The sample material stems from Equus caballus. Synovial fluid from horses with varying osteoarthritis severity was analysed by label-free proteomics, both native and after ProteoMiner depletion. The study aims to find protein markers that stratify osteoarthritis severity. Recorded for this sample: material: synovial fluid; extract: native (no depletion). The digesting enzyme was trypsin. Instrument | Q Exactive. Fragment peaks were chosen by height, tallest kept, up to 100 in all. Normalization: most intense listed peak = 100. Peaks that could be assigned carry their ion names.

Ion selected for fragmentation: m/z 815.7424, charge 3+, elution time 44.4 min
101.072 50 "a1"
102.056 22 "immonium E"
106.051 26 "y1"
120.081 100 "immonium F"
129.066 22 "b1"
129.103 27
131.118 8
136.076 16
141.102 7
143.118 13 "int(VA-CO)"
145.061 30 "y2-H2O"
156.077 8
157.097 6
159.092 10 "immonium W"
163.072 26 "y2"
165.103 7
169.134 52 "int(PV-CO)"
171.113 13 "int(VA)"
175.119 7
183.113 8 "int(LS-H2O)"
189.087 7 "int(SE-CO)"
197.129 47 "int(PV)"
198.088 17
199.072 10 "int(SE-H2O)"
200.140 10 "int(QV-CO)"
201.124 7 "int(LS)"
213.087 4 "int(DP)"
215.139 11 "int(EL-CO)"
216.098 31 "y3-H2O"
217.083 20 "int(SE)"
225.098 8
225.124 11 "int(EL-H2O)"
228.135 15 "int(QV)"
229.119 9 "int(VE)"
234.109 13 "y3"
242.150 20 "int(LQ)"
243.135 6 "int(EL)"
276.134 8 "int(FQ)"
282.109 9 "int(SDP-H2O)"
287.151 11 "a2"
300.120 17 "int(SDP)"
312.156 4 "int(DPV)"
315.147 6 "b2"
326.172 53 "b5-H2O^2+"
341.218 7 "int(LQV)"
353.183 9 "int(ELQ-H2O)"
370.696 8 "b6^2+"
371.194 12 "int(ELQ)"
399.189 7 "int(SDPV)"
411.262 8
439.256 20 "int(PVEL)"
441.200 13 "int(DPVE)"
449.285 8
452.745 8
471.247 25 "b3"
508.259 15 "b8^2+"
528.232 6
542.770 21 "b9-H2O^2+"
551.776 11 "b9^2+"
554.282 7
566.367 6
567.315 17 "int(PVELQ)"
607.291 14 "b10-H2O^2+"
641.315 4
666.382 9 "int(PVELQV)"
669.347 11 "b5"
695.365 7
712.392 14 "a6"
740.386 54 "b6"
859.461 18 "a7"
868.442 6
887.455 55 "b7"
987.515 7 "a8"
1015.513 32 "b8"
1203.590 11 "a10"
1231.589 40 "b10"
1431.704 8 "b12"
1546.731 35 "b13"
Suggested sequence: (cam)-AWRPTAFQSELSDPVELQVAGS
Estimated confidence: 90%
Modified residues: carbamidomethylation on the N-terminus; Molecular formula: C108H165N29O36; Theoretical neutral mass: 2444.1972 Da; Precursor mass error: +3.3 ppm; Matched intensity: 87%; Protein's organism: Equus caballus